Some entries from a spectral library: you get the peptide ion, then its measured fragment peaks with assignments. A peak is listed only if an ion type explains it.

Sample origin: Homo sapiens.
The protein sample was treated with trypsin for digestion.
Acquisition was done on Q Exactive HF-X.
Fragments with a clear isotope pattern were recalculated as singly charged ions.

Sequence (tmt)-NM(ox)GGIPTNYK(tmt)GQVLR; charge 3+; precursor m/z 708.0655
112.09,4% = Imm-R-NH3;
136.08,9% = Imm-Y;
158.09,5% = y1-NH3;
175.12,44% = y1;
230.17,100% = intact tag;
288.20,5% = y2;
316.22,35% = a1;
344.21,16% = b1;
427.25,5% = b2-CH4SO;
541.29,18% = b4-CH4SO;
572.35,5% = y5;
605.29,6% = b4;
654.38,24% = b5-CH4SO;
690.38,5% = a5;
718.38,8% = b5;
1206.72,10% = y8;
1387.80,5% = y10-NH3;
1404.82,60% = y10;
1543.86,5% = b11-CH4SO;
1631.95,10% = y13;
1671.93,9% = b12-CH4SO;
1714.98,9% = y14-CH4SO;
1770.99,7% = b13-CH4SO
Confidence: 99%

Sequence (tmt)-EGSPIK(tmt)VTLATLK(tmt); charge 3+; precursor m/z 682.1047
230.17,100% = intact tag;
331.22,8% = a1;
359.21,11% = b1;
376.28,37% = y1;
416.24,11% = b2;
475.27,5% = a3;
489.36,10% = y2;
503.27,10% = b3;
590.41,13% = y3;
661.45,14% = y4;
774.53,9% = y5;
875.58,13% = y6;
1042.67,7% = a6;
1070.66,29% = b6;
1141.74,8% = a7;
1169.73,18% = b7;
1270.78,20% = b8;
1355.87,6% = a9;
1383.86,10% = b9;
1454.90,13% = b10;
1542.05,8% = y10
Confidence: 99%

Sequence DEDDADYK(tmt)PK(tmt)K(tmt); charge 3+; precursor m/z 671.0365
102.06,7% = Imm-E;
136.08,9% = Imm-Y;
217.08,25% = a2;
230.17,100% = intact tag;
245.08,15% = b2;
360.10,4% = b3;
376.28,27% = y1;
475.13,5% = b4;
636.36,4% = internal-DYK(tmt);
830.59,60% = y3;
1181.52,10% = b8;
1187.85,13% = y4;
1350.91,90% = y5;
1536.98,5% = y7;
1652.00,22% = y8
Confidence: 99%

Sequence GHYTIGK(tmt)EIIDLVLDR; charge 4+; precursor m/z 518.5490
102.06,9% = Imm-E;
110.07,13% = Imm-H;
112.09,5% = Imm-R-NH3;
136.08,6% = Imm-Y;
158.09,11% = y1-NH3;
167.09,22% = a2;
175.12,67% = y1;
185.17,10% = internal-LV-CO;
195.09,100% = b2;
201.12,17% = internal-ID-CO;
213.16,5% = internal-LV;
229.12,21% = internal-ID;
230.17,42% = intact tag;
273.12,15% = y2-NH3;
290.15,14% = y2;
328.19,5% = internal-DLV;
340.14,6% = b3-H2O;
358.15,37% = b3;
386.20,10% = y3-NH3;
403.23,59% = y3;
441.19,11% = b4-H2O;
459.20,17% = b4;
493.79,10% = b7²⁺;
502.30,42% = y4;
544.33,23% = internal-GK(tmt)E;
554.27,6% = b5-H2O;
615.38,27% = y5;
629.42,12% = internal-TIGK(tmt);
657.42,16% = internal-IGK(tmt)E;
730.41,43% = y6;
843.49,7% = y7;
1097.60,11% = b8-H2O;
1115.61,38% = b8;
1228.69,6% = b9
Confidence: 99%